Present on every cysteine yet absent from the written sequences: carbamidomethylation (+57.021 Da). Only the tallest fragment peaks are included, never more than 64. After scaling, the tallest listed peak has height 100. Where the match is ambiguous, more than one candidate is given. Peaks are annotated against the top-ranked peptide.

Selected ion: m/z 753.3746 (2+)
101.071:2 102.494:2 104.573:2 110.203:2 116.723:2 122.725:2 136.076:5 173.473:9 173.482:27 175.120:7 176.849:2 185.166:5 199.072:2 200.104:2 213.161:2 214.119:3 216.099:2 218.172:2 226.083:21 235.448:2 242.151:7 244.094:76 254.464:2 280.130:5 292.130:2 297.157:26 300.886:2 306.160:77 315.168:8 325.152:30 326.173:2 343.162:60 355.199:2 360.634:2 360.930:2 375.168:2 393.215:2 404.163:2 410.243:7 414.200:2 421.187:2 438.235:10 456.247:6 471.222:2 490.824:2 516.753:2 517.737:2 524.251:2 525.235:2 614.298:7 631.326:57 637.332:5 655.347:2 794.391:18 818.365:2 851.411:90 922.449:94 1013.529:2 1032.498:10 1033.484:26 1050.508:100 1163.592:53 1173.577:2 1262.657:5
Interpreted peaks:
y9 1050.508
y8 922.449
y7 851.411
y2 306.160
b2 244.094
b3 343.162
y5 631.326
y10 1163.592
b3-H2O 325.152
y9-NH3 1033.484
b2-H2O 226.083
y6 794.391
b4-H2O 438.235
y9-H2O 1032.498
a3 315.168
internal-IQ 242.151
y1 175.120
y5-NH3 614.298
b4 456.247
immonium Y 136.076
internal-VI-CO 185.166
b6-H2O 637.332
y11 1262.657
internal-NV 214.119
internal-QA 200.104
internal-VI 213.161
internal-AGY 292.130
internal-PLD 326.173
b6 655.347
immonium Q 101.071
y9-H2O++ 516.753
y3 421.187
y3-NH3 404.163
a2 216.099
Likeliest peptide: ENVIQAGYPLDMR
Chance of being right: 0.99
Alternatives: none
Theoretical neutral mass: 1504.7344 Da; Bond coverage: 10 of 12; Order not fixed by the main ion series: E1-N2, P9-L10

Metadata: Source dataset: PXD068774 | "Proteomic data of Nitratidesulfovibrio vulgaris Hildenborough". Species: Nitratidesulfovibrio vulgaris str. Hildenborough. Conditions of this sample: strain: Hildenborough DSM 644; material: whole cell pellet; treatment: no sulfamethoxazole; dose: 0 µM; medium: hydrogen, acetate, sulfate; time: day 31, late stationary phase; extract: tryptic digest of crude extract. Protease: trypsin. Fragmentation was carried out by HCD, with Orbitrap Fusion as the instrument.